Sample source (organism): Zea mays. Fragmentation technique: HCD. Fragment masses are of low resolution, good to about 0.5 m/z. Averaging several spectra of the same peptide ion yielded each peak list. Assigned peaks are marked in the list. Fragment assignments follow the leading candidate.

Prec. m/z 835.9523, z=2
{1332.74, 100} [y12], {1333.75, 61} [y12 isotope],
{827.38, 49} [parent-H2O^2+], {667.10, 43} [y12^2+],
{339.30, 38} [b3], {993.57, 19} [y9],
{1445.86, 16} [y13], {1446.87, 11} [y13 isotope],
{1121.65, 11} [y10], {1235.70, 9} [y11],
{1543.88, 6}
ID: KPLPNQSNIFTAQGR 90%
Mods: none
Monoisotopic mass: 1669.8900 Da
Matched intensity: 98%
Bond coverage: 5 of 14
Order taken from the database: K1-P2, S7-R15